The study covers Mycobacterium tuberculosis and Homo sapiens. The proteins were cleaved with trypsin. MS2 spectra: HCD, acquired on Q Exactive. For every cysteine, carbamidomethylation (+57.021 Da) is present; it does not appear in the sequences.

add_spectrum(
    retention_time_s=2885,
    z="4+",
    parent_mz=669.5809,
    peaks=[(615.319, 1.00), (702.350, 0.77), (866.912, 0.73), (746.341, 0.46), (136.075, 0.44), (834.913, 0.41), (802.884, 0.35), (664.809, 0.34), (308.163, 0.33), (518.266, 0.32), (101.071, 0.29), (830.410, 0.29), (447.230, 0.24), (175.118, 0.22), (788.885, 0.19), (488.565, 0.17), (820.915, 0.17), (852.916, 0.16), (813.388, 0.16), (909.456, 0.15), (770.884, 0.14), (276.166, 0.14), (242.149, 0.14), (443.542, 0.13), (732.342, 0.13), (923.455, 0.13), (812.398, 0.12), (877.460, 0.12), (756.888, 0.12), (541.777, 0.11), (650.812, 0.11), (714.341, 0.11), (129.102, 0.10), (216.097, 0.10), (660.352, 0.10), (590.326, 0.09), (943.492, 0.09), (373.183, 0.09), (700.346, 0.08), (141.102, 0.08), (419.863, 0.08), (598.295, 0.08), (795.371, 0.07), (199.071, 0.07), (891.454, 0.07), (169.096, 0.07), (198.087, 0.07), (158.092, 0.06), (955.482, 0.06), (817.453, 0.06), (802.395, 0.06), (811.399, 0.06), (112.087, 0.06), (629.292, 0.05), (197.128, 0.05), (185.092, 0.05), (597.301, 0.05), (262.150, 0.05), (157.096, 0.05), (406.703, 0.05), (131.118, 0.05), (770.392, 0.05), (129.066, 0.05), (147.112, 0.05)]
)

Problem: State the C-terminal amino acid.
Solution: Arginine, symbol R.

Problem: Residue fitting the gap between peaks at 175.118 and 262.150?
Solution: Subtraction gives 87.032, which matches the residue mass of serine (S) (87.032).

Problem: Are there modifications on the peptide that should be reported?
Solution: Yes. Modification list: oxidation on M10.

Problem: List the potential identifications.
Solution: ESRPHSRPYM[+15.9949]AYLQIQSPAGQSR 0.98

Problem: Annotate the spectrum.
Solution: 175.12 [y1] | 262.15 [y2] | 447.23 [y4] | 518.27 [y5] | 615.32 [y6] | 308.16 [y6^2+] | 702.35 [y7] | 830.41 [y8] | 943.49 [y9] | 373.18 [b3] | 629.29 [b10^2+] | 419.86 [b10^3+] | 664.81 [b11^2+] | 443.54 [b11^3+] | 746.34 [b12^2+] | 802.88 [b13^2+] | 866.91 [b14^2+] | 923.46 [b15^2+] | 158.09 [y1-17] | 598.30 [y6-17] | 812.40 [y8-18] | 813.39 [y8-17] | 406.70 [y8-18^2+] | 199.07 [b2-18] | 129.07 [int. AG] | 141.10 [int. PA-28] | 157.10 [int. SP-28] | 169.10 [int. PA] | 185.09 [int. SP] | 198.09 [int. QS-18] | 216.10 [int. QS] | 242.15 [int. LQ] | 101.07 [imm(Q)] | 112.09 [imm(R-17)] | 136.08 [imm(Y)]